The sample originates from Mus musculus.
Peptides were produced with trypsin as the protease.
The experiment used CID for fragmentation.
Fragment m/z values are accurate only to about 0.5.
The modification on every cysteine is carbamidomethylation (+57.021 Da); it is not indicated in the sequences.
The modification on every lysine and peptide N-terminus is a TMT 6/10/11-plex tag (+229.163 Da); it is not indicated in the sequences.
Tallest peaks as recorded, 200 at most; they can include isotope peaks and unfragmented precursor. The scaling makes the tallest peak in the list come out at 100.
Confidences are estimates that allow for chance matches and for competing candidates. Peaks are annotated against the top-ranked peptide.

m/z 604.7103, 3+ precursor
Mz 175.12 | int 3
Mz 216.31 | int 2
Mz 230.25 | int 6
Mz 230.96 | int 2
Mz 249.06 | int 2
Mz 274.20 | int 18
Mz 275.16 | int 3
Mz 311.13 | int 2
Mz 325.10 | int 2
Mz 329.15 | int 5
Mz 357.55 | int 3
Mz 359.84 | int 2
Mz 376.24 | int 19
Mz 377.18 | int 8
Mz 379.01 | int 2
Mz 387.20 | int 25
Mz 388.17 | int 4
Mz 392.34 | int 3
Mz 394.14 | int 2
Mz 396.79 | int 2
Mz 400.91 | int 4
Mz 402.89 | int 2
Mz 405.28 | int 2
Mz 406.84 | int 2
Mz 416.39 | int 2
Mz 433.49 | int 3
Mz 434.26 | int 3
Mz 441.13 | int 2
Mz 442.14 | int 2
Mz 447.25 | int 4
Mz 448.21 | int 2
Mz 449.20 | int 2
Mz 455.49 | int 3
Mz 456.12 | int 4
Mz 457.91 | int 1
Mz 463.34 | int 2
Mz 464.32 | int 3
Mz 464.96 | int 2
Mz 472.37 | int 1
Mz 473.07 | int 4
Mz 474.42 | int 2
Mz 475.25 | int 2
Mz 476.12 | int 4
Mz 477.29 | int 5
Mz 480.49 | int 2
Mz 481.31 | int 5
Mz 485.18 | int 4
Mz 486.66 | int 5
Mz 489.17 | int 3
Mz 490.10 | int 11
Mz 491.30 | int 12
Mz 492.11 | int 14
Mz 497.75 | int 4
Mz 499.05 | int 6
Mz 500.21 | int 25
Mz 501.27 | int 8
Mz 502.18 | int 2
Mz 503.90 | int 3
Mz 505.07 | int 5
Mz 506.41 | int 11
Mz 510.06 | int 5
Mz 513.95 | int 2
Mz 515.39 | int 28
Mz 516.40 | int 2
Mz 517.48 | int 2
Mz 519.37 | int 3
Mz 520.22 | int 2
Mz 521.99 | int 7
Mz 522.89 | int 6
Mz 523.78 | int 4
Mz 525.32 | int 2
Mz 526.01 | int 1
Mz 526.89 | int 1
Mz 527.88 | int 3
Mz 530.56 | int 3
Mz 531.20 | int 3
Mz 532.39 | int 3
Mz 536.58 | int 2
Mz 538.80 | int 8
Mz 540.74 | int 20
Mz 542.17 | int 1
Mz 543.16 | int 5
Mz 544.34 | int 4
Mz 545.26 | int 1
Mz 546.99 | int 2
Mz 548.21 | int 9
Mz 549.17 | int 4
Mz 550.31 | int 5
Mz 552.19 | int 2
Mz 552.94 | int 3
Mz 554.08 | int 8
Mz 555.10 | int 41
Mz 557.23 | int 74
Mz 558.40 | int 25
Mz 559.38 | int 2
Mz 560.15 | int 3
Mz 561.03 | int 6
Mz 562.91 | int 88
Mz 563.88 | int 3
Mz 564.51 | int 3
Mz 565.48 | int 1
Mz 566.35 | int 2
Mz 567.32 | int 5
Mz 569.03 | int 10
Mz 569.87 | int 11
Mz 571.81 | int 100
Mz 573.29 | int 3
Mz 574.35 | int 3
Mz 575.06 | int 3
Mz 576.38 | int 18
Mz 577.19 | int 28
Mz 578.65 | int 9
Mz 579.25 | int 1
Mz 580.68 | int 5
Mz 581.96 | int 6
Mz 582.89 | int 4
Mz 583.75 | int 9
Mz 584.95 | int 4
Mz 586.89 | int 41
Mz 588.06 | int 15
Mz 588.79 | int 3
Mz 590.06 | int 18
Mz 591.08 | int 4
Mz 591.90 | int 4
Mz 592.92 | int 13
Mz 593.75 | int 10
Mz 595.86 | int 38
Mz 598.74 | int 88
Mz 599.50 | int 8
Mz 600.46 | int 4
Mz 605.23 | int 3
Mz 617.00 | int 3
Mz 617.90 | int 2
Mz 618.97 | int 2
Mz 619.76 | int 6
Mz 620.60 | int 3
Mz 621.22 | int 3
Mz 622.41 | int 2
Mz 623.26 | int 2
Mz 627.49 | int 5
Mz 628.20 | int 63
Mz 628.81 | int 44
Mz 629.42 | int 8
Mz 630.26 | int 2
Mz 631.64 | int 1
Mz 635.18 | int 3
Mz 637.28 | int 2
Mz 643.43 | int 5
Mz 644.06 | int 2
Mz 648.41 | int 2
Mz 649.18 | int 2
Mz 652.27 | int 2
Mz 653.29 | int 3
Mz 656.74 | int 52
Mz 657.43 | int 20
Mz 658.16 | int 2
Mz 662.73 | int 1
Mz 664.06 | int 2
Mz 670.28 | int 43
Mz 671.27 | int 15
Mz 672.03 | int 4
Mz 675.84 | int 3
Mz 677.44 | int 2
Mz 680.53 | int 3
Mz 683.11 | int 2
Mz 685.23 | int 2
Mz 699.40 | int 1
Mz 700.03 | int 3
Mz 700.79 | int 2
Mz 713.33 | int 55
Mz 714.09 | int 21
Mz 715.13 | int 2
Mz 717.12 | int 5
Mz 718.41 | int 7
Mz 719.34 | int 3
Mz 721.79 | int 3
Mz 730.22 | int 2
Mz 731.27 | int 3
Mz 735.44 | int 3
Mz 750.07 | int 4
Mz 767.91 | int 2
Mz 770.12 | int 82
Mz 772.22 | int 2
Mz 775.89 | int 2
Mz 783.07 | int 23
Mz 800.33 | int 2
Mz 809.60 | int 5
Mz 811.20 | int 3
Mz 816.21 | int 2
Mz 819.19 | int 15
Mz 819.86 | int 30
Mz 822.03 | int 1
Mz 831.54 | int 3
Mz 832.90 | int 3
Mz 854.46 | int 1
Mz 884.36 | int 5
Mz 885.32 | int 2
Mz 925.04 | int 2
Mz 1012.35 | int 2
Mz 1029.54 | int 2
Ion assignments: [(571.81, "b9^2"), (562.91, "b9-18^2"), (598.74, "p-18^3"), (770.12, "b13^2"), (557.23, "y5"), (628.20, "b10^2"), (713.33, "b5 or b12^2"), (656.74, "b11^2"), (670.28, "y6"), (819.86, "b14^2"), (515.39, "b8^2"), (500.21, "y4"), (387.20, "y3"), (558.40, "y5 iso1"), (274.20, "y2"), (506.41, "b8-18^2 or y9^2"), (501.27, "y4 iso1"), (388.17, "y3 iso1"), (800.33, "b6")]
What it could be:
* GALEISQTLLGIIVR, probability 0.99
Modifications: only the fixed ones
Formula: C79[13C]4H147N20[15N]O23
Precursor error: +0.4 ppm
Explained intensity: 46%
Cleavages seen: 8 of 14
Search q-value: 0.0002
Protein: WD repeat-containing protein 26 (Wdr26, Q8C6G8)
Position in protein: 176-190
Taxon: Mus musculus
Stretches of unproven order: G1-S6, Q7-T8